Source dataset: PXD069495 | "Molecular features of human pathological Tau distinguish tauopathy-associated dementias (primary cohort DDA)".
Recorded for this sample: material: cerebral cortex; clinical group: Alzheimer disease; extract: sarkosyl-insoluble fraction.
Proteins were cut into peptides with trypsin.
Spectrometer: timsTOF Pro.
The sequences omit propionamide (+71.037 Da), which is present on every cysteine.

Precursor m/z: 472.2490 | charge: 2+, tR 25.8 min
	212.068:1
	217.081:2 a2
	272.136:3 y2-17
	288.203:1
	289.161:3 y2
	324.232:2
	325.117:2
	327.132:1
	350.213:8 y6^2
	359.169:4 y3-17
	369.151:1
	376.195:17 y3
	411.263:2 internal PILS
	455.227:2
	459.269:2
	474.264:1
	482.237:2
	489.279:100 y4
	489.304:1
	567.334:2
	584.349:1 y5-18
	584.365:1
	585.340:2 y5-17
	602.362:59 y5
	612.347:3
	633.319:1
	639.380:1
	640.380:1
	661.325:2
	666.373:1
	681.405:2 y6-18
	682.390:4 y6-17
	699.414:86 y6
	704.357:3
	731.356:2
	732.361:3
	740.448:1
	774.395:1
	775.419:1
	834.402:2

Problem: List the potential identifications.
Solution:
- DEPILSNR (99%)

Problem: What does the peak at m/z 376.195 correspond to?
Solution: For m/z 376.195, the assignment is y3: the last 3 residues (SNR), charge 1+.

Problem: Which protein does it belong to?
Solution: Phosphatidylethanolamine-binding protein 1 (PEBP1, P30086), residues 134 to 141.